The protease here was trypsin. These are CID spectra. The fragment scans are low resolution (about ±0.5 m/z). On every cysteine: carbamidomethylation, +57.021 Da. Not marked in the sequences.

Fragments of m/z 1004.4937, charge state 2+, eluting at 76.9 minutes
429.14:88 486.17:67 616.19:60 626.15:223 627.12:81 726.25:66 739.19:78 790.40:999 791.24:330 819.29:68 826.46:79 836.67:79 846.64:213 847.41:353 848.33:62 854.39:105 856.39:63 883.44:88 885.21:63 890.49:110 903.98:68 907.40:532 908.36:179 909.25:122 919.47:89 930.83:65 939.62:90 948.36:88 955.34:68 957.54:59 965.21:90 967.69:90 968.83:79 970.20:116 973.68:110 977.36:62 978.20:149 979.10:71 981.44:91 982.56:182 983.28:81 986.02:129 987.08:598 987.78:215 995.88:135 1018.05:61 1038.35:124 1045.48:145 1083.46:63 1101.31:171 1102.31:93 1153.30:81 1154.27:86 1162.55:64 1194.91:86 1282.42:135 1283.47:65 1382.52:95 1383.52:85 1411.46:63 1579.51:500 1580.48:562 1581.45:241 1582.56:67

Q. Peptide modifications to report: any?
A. None to report.

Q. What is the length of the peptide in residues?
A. A total of 18 residues.

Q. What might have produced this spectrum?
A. TTILPAEEDMPAIMNSFK (near certain, 99%)

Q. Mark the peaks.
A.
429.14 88 b4
486.17 67 ?
616.19 60 ?
626.15 223 y5
627.12 81 y5 isotope
726.25 66 b7
739.19 78 y6
790.40 999 y14 2+
791.24 330 ?
819.29 68 ?
826.46 79 ?
836.67 79 ?
846.64 213 y15 2+
847.41 353 ?
848.33 62 ?
854.39 105 ?
856.39 63 ?
883.44 88 ?
885.21 63 ?
890.49 110 ?
903.98 68 ?
907.40 532 y8
908.36 179 y8 isotope
909.25 122 ?
919.47 89 ?
930.83 65 ?
939.62 90 ?
948.36 88 ?
955.34 68 ?
957.54 59 ?
965.21 90 ?
967.69 90 ?
968.83 79 ?
970.20 116 b9
973.68 110 ?
977.36 62 ?
978.20 149 ?
979.10 71 ?
981.44 91 ?
982.56 182 ?
983.28 81 ?
986.02 129 ?
987.08 598 ?
987.78 215 ?
995.88 135 ?
1018.05 61 ?
1038.35 124 y9
1045.48 145 ?
1083.46 63 b10-H2O
1101.31 171 b10
1102.31 93 b10 isotope
1153.30 81 y10
1154.27 86 ?
1162.55 64 ?
1194.91 86 ?
1282.42 135 y11
1283.47 65 y11 isotope
1382.52 95 b13
1383.52 85 b13 isotope
1411.46 63 y12
1579.51 500 y14
1580.48 562 y14 isotope
1581.45 241 ?
1582.56 67 ?